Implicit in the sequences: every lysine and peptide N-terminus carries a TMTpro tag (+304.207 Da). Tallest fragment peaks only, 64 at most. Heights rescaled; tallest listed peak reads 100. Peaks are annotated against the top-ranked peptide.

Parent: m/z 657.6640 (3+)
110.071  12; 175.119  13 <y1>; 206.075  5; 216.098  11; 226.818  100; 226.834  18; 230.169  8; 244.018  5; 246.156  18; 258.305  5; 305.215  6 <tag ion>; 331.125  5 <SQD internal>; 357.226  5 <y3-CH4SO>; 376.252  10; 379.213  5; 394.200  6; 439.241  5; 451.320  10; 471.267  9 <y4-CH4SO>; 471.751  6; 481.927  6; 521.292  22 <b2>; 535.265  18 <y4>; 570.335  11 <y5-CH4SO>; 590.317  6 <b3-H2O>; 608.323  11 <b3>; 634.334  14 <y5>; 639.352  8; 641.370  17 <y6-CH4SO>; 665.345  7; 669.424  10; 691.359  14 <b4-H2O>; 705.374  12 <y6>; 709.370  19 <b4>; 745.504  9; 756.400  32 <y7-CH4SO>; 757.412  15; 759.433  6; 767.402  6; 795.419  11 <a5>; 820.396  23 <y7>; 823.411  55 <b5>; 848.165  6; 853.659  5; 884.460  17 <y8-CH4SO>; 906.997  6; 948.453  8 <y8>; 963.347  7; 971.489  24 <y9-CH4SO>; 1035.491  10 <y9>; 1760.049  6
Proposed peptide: TDSTNLSQDAVNM[+15.9949]VR
Estimated confidence: 99%
Share of listed intensity explained: 53% | Bonds covered: 11 of 14 | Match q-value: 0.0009

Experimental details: Digestion protease: trypsin. Note that the instrument was Orbitrap Fusion Lumos.